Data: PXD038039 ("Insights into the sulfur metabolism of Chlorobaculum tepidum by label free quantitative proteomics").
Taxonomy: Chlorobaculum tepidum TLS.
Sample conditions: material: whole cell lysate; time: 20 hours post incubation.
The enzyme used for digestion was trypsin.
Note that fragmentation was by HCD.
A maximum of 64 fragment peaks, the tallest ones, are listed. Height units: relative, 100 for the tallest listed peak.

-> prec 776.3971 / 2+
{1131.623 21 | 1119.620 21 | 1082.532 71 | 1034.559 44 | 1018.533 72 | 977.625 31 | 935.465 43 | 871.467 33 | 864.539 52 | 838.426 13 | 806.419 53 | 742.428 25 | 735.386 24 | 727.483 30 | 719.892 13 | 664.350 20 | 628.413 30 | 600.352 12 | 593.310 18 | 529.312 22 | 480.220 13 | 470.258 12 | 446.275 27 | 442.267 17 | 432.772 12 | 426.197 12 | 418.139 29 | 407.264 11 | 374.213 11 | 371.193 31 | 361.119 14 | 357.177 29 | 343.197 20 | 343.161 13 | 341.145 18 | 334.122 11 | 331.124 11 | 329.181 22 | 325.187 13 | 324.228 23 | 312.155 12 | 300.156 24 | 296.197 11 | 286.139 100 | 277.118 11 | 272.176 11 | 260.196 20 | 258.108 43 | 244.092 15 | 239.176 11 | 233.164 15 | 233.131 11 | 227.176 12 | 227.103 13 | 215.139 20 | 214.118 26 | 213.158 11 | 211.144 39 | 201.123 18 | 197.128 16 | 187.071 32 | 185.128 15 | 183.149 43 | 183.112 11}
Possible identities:
* VADALFEAAAM(ox)WLK: confident, 99%
PTMs: oxidation on M11
Monoisotopic mass: 1550.7803 Da
Precursor mass error: -0.4 ppm
Matched intensity: 51%
Cleavages seen: 10 of 13
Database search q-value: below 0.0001
Measured neutral mass: 1550.780 Da
Residues the ladder does not order: V1-D3, L13-K14
Ion assignments: [(214.12, "internal-AAA"), (258.11, "internal-ADA"), (260.20, "y2"), (286.14, "b3"), (300.16, "internal-DAL"), (329.18, "a4"), (343.16, "internal-EAAA"), (357.18, "b4"), (371.19, "internal-ADAL"), (442.27, "a5"), (446.28, "y3"), (470.26, "b5"), (529.31, "y4-CH4SO"), (593.31, "y4"), (600.35, "y5-CH4SO"), (664.35, "y5"), (735.39, "y6"), (742.43, "y7-CH4SO"), (806.42, "y7"), (871.47, "y8-CH4SO"), (935.47, "y8"), (1018.53, "y9-CH4SO"), (1082.53, "y9"), (1131.62, "y10-CH4SO")]